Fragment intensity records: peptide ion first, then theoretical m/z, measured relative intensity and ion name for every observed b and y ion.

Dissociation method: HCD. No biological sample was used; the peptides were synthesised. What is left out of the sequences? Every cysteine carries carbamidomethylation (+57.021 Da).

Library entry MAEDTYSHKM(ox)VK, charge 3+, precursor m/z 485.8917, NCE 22
[
662.81/100 <y11++>
627.30/74 <y10++>
562.77/10 <y9++>
505.26/5 <y8++>
332.13/2 <b3>
203.08/15 <b2>
]

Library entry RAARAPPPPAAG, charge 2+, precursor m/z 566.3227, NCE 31
[
975.54/21 <y11>
606.32/100 <y7>
528.81/58 <b11++>
526.32/39 <b5>
509.27/56 <y6>
493.29/35 <b10++>
457.77/16 <b9++>
455.28/10 <b4>
412.22/42 <y5>
409.24/38 <b8++>
360.72/7 <b7++>
315.17/10 <y4>
147.08/7 <y2>
]

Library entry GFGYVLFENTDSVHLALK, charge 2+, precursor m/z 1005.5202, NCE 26
[
1585.86/20 <y14>
1486.79/60 <y13>
1373.71/100 <y12>
1226.64/70 <y11>
1097.59/60 <y10>
983.55/40 <y9>
903.48/30 <y16++>
882.50/20 <y8>
793.43/40 <y14++>
784.40/20 <b7>
767.48/20 <y7>
743.90/20 <y13++>
637.33/50 <b6>
581.38/50 <y5>
524.25/50 <b5>
425.18/40 <b4>
331.23/40 <y3>
262.12/20 <b3>
260.20/20 <y2>
147.11/20 <y1>
]

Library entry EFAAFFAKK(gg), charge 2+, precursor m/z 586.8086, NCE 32
[
1043.57/2 <y8>
912.46/2 <b8>
896.50/67 <y7>
825.46/63 <y6>
754.42/100 <y5>
607.36/94 <y4>
566.26/4 <b5>
460.29/62 <y3>
419.19/9 <b4>
413.23/1 <y6++>
389.25/60 <y2>
377.72/5 <y5++>
348.16/33 <b3>
277.12/49 <b2>
261.16/28 <y1>
]

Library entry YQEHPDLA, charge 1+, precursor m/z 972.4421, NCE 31
[
883.39/19 <b7>
809.38/3 <y7>
770.31/28 <b6>
681.32/10 <y6>
655.28/4 <b5>
558.23/100 <b4>
552.28/21 <y5>
421.17/30 <b3>
415.22/40 <y4>
318.17/2 <y3>
292.13/22 <b2>
203.14/4 <y2>
]

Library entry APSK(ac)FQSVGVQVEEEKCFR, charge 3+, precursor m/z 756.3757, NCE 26
[
1096.51/63 <y8>
1050.01/22 <y17++>
1043.55/45 <b10>
997.44/99 <y7>
944.48/48 <b9>
921.45/100 <y15++>
868.40/66 <y6>
847.91/78 <y14++>
783.88/81 <y13++>
740.37/50 <y12++>
701.36/18 <b6>
690.83/21 <y11++>
635.84/17 <b12++>
612.79/23 <y9++>
610.31/15 <y4>
573.30/23 <b5>
548.76/17 <y8++>
482.22/26 <y3>
472.75/17 <b9++>
426.23/50 <b4>
169.10/39 <b2>
]

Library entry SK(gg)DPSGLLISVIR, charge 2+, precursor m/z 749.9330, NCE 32
[
1169.69/49 <y11>
1054.66/100 <y10>
1025.56/2 <b9>
957.61/8 <y9>
912.48/3 <b8>
870.58/8 <y8>
813.56/3 <y7>
799.39/4 <b7>
700.47/9 <y6>
587.39/6 <y5>
527.83/4 <y10++>
474.30/9 <y4>
445.20/27 <b3>
387.27/2 <y3>
330.18/13 <b2>
288.20/4 <y2>
175.12/6 <y1>
]

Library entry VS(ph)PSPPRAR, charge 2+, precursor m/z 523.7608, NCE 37
[
780.45/8 <y7>
683.39/23 <y6>
596.36/36 <y5>
499.31/9 <y4>
390.73/100 <y7++>
342.20/6 <y6++>
298.68/58 <y5++>
267.07/1 <b2>
246.16/5 <y2>
175.12/18 <y1>
]

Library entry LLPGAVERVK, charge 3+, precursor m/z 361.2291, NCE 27
[
758.45/36 <y7>
701.43/11 <y6>
630.39/10 <y5>
531.32/9 <y4>
484.80/2 <y9++>
428.26/100 <y8++>
402.28/3 <y3>
379.73/11 <y7++>
351.22/3 <y6++>
315.70/2 <y5++>
227.18/11 <b2>
147.11/2 <y1>
]